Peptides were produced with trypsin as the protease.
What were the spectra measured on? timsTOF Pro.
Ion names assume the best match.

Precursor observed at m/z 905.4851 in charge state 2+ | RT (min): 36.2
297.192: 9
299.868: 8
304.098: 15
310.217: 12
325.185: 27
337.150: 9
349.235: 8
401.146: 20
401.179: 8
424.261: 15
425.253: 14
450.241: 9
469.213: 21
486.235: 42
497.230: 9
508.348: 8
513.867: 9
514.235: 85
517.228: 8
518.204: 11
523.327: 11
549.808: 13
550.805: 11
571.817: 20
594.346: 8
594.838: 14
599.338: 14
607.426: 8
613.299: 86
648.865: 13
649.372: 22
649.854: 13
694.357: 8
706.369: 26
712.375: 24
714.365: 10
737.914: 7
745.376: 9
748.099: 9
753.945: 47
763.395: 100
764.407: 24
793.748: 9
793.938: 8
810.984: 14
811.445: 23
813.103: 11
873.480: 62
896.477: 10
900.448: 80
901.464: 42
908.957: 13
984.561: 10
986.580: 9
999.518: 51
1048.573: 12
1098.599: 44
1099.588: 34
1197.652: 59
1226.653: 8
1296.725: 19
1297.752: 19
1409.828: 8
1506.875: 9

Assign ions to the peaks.
m/z 304.098: b2
m/z 325.185: internal NPI
m/z 337.150: b3-CH4SO
m/z 401.146: b3
m/z 508.348: internal PIVVV
m/z 514.235: b4
m/z 549.808: y12++
m/z 599.338: y13++
m/z 613.299: b5
m/z 648.865: y14++
m/z 694.357: b6-H2O
m/z 706.369: y8
m/z 712.375: b6
m/z 745.376: y9-H2O
m/z 753.945: y16++
m/z 763.395: y9
m/z 811.445: b7
m/z 873.480: prec-CH4SO++
m/z 896.477: prec-H2O++
m/z 900.448: y10
m/z 999.518: y11
m/z 1098.599: y12
m/z 1197.652: y13
m/z 1296.725: y14
m/z 1409.828: y15
m/z 1506.875: y16

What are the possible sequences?
[Acetyl]-M[Oxidation]NPIVVVVHGGGASSISK
How sure: 99%

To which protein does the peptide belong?
Asparaginase and isoaspartyl peptidase 1 (ASRGL1, A0AC11C2I1), residues 1 to 18; the same sequence is also encoded elsewhere (other genes: 1).

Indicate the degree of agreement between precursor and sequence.
theoretical_mz=905.4800; error=+5.6 ppm.